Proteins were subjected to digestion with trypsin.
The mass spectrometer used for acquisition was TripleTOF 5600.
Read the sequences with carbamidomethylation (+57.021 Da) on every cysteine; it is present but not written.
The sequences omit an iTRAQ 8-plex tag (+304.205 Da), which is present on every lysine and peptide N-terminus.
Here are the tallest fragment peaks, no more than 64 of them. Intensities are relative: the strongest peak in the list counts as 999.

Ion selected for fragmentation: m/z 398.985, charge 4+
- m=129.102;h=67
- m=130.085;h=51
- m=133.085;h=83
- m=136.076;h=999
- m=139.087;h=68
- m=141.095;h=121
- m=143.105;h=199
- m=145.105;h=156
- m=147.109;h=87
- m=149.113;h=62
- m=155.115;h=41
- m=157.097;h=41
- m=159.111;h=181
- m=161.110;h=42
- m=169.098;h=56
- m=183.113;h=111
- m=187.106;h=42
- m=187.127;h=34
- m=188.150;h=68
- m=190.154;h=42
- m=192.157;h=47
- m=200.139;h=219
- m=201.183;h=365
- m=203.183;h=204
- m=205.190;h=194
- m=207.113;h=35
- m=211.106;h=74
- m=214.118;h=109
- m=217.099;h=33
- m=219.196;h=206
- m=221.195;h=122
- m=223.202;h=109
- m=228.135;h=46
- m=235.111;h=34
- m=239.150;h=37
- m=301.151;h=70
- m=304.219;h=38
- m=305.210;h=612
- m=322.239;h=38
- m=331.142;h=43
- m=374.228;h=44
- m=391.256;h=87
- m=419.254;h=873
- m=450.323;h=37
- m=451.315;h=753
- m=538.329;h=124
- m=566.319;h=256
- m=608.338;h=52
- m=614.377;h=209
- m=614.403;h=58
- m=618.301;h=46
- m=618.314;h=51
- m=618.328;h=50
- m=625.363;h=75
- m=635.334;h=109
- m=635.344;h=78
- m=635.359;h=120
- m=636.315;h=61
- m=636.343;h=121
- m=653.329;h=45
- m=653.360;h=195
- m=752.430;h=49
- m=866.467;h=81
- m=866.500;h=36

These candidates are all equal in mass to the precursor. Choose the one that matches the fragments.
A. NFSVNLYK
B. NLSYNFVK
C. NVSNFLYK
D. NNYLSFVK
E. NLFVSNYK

Candidate A: NFSVNLYK. The number of matched b and y ions is 7 for A, 2 for B, 4 for C, 2 for D and 3 for E.

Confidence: secure
Fragment matches:
ion	m/z
imm. Y	136.076
b1	419.254
y1	451.315
whole tag	305.210
b2	566.319
int NL-CO	200.139
y2	614.377
b3	653.360
int SV-CO	159.111
a2	538.329
int VN	214.118
a1	391.256
b5	866.467
b3-H2O	635.344
a3	625.363
int SVN	301.151
int SV-H2O	169.098
b4	752.430
int NL	228.135
int SV	187.106